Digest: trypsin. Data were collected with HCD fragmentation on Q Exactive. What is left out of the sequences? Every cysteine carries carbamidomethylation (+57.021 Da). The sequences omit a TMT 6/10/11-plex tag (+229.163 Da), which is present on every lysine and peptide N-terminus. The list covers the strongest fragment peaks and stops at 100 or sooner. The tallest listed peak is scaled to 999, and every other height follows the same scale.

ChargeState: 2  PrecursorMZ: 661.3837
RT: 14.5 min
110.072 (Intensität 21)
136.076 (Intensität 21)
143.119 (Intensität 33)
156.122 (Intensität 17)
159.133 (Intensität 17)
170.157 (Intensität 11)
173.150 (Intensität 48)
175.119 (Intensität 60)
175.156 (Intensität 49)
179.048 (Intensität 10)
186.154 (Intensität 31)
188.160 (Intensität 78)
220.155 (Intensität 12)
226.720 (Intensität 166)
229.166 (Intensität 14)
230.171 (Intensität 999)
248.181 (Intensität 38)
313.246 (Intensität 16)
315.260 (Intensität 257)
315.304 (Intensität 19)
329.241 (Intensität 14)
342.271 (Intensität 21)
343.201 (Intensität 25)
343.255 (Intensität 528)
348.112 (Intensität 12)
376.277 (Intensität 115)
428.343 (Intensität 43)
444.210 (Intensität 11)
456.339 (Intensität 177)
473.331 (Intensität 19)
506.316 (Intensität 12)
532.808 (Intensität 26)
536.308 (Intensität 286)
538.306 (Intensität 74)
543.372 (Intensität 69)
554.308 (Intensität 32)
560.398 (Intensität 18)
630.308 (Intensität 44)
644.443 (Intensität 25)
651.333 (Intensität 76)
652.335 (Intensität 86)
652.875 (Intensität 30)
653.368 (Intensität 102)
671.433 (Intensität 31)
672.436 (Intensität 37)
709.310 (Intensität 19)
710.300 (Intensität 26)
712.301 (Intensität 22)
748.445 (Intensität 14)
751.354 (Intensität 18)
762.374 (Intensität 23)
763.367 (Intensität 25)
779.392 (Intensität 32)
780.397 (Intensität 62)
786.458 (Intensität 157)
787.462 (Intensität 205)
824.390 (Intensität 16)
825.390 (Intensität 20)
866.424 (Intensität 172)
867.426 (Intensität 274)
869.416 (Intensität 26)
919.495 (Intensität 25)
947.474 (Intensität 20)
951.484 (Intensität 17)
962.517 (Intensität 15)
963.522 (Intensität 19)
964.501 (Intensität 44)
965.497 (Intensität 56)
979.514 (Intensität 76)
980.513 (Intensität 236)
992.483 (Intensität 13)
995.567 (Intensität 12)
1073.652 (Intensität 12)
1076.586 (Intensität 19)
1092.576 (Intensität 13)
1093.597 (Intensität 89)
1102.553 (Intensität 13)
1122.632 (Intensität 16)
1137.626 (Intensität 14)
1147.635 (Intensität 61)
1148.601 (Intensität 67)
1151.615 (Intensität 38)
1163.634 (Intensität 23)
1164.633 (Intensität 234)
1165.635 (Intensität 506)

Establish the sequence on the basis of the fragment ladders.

Precursor m/z 661.3837, charge 2+, neutral mass 1320.753 Da.

In the y series, reading runs from the C-terminus and begins at water plus a proton (19.018):
y1 376.277: +357.259 = K(+229.16)
y2 536.308: +160.031 = C(+57.02)
y3 651.333: +115.025 = D
y4 779.392: +128.059 = Q
y5 866.424: +87.032 = S
y6 979.514: +113.090 = L/I
Interval from the last y ion to the full peptide (MH+): 342.25 = L/I with the terminal +229.16

Stepping through the b ions from the N-terminus, beginning from a proton (1.007):
b1 343.255: +342.248 = L/I with the terminal +229.16
b2 456.339: +113.084 = L/I
b3 543.372: +87.033 = S
b4 671.433: +128.061 = Q
b5 786.458: +115.025 = D
Last b ion to MH+ minus water: 517.29 = a gap (could be C(+57.02) + K(+229.16), in either order)

LISQDCK matches; calculated mass 1320.748 Da. The steps do not tell L from I, so the letters chosen there are not shown by the ladders.

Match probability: 90%
Assigned peaks: 230.171 = tag ion; 315.260 = a1; 343.255 = b1; 376.277 = y1; 428.343 = a2; 444.210 = internal ISQD; 456.339 = b2; 536.308 = y2; 543.372 = b3; 651.333 = y3; 652.875 = parent-17^2; 671.433 = b4; 762.374 = y4-17; 779.392 = y4; 786.458 = b5; 866.424 = y5; 979.514 = y6